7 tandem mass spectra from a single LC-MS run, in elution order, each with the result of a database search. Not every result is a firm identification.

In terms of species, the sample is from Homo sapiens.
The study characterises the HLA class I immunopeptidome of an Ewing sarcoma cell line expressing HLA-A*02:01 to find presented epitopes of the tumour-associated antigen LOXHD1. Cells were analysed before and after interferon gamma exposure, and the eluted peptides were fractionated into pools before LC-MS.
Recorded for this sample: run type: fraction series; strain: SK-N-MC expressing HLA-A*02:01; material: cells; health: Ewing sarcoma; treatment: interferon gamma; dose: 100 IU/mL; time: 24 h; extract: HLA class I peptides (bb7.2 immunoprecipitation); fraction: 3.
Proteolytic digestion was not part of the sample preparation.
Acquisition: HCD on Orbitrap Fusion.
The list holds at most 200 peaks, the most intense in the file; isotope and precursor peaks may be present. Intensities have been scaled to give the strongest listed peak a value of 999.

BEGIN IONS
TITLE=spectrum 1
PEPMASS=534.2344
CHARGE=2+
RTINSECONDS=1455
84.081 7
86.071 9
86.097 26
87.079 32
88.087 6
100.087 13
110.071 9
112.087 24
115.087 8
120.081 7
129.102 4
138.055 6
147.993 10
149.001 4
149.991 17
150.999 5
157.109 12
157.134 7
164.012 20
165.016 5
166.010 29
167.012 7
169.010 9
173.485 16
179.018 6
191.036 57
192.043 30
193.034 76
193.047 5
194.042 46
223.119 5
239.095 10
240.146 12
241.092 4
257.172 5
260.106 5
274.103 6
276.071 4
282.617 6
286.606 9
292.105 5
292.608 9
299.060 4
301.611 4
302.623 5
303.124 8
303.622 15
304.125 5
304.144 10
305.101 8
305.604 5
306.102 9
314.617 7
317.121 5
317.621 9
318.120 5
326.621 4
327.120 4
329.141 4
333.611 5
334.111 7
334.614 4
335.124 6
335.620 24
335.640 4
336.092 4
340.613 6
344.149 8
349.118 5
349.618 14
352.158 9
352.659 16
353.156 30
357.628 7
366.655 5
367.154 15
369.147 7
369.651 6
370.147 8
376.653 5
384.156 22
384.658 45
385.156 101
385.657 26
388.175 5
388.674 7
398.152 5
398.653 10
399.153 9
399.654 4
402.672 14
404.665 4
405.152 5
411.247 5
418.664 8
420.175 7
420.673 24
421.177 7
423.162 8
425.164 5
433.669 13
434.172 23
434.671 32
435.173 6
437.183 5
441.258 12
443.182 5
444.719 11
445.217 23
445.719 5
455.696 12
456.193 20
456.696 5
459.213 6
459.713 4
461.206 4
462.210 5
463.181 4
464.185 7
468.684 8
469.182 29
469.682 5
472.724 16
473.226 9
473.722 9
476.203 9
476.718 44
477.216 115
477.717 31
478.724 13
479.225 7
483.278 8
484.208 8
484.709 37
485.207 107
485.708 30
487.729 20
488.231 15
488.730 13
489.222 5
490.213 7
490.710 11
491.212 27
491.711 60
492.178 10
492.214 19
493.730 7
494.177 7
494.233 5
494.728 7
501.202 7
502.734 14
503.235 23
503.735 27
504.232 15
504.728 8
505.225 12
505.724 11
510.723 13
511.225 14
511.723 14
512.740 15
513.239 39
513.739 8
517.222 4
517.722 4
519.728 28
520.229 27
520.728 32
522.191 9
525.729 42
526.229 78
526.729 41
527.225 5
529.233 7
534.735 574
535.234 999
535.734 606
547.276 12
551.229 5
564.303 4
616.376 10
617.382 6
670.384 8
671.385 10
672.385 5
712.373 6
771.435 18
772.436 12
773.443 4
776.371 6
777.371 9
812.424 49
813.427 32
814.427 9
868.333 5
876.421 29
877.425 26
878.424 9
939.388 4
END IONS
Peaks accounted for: no ion series assigned
ID: unidentified

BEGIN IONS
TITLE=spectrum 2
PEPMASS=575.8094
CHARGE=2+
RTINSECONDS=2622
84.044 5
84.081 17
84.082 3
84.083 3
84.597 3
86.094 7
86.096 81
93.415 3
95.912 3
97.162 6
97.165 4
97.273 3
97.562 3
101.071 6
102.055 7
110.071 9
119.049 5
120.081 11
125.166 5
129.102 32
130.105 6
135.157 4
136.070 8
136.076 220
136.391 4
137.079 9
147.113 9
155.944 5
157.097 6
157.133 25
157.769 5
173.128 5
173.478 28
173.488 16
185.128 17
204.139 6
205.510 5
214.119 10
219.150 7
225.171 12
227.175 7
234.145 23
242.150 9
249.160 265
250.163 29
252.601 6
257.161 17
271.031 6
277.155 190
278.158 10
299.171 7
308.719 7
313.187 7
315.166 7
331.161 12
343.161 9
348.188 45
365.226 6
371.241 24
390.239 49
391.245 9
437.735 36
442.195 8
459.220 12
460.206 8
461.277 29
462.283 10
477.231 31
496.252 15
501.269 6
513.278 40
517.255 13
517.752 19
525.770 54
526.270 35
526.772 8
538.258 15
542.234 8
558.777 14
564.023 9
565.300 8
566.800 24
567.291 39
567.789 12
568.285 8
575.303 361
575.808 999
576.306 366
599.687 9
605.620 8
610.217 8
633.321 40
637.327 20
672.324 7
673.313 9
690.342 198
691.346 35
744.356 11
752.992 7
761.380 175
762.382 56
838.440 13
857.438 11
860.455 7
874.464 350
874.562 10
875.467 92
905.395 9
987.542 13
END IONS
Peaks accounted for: no ion series assigned
ID: no confident match

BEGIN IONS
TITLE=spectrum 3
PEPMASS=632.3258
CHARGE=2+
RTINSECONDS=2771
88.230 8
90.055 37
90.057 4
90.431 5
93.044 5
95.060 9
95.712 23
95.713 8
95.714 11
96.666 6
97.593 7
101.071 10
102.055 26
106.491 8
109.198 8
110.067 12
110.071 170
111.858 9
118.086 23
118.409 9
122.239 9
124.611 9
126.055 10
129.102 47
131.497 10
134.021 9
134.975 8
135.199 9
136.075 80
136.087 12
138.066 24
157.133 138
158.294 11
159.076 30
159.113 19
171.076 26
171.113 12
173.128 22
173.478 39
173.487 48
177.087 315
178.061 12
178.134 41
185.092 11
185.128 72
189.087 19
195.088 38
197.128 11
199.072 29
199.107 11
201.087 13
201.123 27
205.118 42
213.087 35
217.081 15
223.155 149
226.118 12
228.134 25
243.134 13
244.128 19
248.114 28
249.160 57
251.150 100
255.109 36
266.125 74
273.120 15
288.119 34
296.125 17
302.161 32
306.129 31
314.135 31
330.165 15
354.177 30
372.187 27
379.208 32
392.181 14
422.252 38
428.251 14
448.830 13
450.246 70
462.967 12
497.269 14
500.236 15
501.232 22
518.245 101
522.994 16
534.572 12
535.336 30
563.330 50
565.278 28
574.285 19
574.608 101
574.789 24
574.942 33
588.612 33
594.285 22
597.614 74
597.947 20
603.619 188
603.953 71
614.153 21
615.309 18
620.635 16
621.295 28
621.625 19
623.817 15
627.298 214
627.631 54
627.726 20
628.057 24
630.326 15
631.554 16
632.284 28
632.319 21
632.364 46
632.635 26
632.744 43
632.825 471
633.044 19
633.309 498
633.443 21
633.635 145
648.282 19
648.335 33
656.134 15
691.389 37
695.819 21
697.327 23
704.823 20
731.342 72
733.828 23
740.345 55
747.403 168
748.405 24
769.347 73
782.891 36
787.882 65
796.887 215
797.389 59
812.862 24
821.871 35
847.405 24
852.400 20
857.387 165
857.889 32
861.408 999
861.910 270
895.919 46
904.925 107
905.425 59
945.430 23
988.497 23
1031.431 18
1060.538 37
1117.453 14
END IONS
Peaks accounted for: no ion series assigned
ID: not identified
Some peaks fit a peptide that may have been co-isolated: YLDKQVPDTSV, 2+, precursor 632.83. Ions: 118.086 = y1; 205.118 = y2; 392.181 = b3; 518.245 = y5; 648.335 = b5; 747.403 = b6; 988.497 = y9; 1060.538 = b9

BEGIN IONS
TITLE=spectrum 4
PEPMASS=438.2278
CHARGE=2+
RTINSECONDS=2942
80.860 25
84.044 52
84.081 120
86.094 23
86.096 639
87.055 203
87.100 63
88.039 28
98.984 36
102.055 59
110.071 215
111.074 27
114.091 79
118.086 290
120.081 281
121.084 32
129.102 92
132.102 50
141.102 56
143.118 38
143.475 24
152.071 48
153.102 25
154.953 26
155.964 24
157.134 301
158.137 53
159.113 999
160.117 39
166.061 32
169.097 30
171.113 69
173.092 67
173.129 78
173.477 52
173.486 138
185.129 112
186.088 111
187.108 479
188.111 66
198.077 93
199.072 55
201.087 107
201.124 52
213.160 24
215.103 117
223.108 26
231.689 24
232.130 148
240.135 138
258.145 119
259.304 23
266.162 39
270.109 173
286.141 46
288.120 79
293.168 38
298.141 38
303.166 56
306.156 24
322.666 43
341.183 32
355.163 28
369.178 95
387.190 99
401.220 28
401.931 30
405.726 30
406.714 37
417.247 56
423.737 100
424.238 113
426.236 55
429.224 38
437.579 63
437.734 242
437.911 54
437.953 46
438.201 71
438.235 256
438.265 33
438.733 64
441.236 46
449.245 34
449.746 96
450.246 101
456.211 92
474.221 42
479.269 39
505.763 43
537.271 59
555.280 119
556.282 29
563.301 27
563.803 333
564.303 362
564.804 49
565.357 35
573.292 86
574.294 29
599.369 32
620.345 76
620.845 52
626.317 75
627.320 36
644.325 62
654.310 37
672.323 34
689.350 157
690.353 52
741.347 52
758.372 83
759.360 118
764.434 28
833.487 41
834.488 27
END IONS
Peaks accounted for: 118.086 = y1; 232.130 = y3; 303.166 = y4; 286.141 = b3; 387.190 = b4; 474.221 = b5; 573.292 = b6; 644.325 = b7; 758.372 = b9; 369.178 = b4-H2O; 456.211 = b5-H2O; 555.280 = b6-H2O; 626.317 = b7-H2O; 171.113 = a2; 258.145 = a3; 429.224 = p-H2O 2+; 556.282 = b6-H2O isotope; 574.294 = b6 isotope; 627.320 = b7-H2O isotope
ID: TPSTSVAGGV
Conf.: weak, 45%
Other candidates: GVTESGLNV (weak, 45%)
More than one sequence is compatible with the scan.

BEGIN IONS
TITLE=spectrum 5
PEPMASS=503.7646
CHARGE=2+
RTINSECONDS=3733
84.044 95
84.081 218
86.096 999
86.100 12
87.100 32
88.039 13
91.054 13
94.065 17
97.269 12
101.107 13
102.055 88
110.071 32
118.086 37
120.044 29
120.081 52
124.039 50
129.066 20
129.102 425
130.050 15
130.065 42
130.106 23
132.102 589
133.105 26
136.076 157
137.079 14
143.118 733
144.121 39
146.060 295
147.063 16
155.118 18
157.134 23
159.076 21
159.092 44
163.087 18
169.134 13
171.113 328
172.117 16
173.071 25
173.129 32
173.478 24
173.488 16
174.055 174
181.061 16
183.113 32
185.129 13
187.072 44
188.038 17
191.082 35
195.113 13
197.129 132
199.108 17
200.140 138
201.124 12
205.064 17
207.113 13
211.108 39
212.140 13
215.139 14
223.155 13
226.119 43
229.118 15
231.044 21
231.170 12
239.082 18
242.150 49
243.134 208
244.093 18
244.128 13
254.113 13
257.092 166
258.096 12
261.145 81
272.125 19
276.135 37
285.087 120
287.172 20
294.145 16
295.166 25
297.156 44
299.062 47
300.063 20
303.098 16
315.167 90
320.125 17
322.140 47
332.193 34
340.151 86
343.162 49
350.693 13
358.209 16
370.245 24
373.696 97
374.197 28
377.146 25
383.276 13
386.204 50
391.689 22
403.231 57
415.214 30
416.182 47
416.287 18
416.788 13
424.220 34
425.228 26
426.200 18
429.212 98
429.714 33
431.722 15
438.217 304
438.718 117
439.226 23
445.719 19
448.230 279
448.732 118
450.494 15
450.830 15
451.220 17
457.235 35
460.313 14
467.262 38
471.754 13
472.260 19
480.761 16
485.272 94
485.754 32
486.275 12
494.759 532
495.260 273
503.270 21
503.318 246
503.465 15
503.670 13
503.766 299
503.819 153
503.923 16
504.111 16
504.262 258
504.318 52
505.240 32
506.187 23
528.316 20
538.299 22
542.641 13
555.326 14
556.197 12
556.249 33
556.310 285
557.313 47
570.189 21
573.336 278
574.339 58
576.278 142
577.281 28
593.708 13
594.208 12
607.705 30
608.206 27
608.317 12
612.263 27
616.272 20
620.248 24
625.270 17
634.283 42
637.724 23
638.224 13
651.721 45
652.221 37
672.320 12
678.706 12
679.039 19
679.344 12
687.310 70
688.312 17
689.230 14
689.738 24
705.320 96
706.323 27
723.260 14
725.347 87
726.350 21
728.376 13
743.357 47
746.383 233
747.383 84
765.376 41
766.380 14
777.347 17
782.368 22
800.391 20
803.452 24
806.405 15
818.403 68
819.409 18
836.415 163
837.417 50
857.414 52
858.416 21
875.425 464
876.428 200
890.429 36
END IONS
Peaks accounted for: 132.102 = y1; 261.145 = y2; 765.376 = y6; 836.415 = y7; 171.113 = b2; 242.150 = b3; 370.245 = b4; 485.272 = b5; 746.383 = b7; 373.696 = b7 2+; 875.425 = b8; 438.217 = b8 2+; 243.134 = y2-H2O; 818.403 = y7-H2O; 467.262 = b5-H2O; 728.376 = b7-H2O; 857.414 = b8-H2O; 429.212 = b8-H2O 2+; 143.118 = a2; 494.759 = p-H2O 2+; 503.766 = p 2+; 200.140 = AK internal; 244.128 = KD internal; 315.167 = AKD internal; 377.146 = DNF internal; 505.240 = KDNF internal; 506.187 = DNFE internal; 84.044 = Imm-E-H2O; 84.081 = Imm-K-NH3; 86.096 = Imm-L/I; 88.039 = Imm-D; 101.107 = Imm-K; 102.055 = Imm-E; 120.081 = Imm-F; 87.100 = Imm-L/I isotope; 133.105 = y1 isotope; 144.121 = a2 isotope; 172.117 = b2 isotope; 374.197 = b7 2+ isotope; 429.714 = b8-H2O 2+ isotope; 438.718 = b8 2+ isotope; 486.275 = b5 isotope; 495.260 = p-H2O 2+ isotope; 747.383 = b7 isotope; 766.380 = y6 isotope; 819.409 = y7-H2O isotope; 837.417 = y7 isotope; 858.416 = b8-H2O isotope; 876.428 = b8 isotope
ID: AVAKDNFEI
Conf.: strong, 90%
Other candidates: none close

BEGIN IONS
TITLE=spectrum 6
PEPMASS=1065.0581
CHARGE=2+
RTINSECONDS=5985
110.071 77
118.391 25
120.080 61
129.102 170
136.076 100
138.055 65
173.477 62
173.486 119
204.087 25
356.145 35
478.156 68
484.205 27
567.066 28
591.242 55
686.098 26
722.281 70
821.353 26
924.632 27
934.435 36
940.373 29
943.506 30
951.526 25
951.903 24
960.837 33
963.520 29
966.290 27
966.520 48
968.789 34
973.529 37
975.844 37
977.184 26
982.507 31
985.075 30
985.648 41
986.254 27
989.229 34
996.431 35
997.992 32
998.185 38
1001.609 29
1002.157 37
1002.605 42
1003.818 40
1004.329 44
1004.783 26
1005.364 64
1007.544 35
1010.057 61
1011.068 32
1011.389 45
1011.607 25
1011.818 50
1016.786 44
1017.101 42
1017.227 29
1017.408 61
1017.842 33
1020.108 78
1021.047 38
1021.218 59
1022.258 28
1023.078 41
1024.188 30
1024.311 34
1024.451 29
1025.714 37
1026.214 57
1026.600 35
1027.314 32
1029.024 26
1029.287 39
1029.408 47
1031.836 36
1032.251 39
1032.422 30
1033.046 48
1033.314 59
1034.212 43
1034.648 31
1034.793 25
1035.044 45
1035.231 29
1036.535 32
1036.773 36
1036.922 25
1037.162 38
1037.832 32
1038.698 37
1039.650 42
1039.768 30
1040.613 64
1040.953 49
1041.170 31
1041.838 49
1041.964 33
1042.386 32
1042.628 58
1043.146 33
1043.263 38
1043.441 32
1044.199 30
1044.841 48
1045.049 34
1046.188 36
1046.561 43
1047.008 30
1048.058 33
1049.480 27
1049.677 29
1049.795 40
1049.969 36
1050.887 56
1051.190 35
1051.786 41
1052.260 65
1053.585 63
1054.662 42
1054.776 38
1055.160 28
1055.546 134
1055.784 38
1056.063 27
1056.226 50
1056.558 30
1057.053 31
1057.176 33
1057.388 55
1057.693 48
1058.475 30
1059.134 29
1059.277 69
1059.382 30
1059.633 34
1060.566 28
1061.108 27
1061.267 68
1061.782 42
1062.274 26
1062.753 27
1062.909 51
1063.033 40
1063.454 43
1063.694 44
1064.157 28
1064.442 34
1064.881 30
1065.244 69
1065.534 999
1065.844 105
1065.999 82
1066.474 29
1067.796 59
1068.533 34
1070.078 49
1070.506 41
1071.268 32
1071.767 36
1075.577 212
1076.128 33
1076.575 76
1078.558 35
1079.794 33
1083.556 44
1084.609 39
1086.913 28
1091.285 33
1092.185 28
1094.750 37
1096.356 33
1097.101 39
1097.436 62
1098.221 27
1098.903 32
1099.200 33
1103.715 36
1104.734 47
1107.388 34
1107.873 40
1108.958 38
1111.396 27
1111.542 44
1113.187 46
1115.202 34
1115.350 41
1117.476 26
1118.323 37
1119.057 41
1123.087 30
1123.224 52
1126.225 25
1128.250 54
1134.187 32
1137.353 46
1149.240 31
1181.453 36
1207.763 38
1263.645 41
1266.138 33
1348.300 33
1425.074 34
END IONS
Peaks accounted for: no ion series assigned
ID: unidentified

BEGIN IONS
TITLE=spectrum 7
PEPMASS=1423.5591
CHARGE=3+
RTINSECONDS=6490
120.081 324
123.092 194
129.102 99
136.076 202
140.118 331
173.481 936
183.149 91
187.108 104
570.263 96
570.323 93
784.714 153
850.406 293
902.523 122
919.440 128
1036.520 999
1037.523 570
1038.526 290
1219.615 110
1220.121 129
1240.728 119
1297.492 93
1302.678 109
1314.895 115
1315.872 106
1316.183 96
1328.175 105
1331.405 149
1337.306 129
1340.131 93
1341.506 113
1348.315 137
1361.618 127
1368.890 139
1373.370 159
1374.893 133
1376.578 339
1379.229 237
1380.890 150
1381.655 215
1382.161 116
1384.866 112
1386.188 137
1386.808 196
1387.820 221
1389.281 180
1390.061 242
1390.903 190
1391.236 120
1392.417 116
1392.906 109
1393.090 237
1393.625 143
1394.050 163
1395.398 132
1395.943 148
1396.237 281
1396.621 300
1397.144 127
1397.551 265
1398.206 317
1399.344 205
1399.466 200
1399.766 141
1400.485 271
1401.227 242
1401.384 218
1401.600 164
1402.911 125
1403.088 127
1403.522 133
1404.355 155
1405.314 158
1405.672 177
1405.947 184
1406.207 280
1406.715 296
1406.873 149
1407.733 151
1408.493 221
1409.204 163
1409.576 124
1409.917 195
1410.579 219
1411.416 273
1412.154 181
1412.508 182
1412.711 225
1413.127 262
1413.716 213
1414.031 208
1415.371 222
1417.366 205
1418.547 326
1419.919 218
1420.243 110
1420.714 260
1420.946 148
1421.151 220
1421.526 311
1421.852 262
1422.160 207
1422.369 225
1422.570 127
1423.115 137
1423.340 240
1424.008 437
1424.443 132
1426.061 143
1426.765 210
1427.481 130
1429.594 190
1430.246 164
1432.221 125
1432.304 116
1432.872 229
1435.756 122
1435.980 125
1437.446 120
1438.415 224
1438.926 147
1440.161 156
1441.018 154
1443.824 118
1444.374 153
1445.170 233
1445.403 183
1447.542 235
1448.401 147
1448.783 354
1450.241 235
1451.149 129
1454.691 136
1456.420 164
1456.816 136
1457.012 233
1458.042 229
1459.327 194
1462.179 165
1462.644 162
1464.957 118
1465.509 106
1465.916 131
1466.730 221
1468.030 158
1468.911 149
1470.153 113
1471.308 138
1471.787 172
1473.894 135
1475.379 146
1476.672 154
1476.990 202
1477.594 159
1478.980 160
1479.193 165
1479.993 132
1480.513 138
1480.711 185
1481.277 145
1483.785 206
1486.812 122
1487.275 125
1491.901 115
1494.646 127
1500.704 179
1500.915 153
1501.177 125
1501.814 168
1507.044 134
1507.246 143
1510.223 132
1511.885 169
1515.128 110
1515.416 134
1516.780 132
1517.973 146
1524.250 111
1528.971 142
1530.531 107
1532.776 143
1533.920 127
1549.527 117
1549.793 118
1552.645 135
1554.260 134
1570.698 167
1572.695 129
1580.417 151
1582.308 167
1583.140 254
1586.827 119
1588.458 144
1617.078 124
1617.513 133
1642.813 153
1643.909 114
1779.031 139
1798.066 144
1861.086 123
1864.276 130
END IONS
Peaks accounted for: no ion series assigned
ID: not identified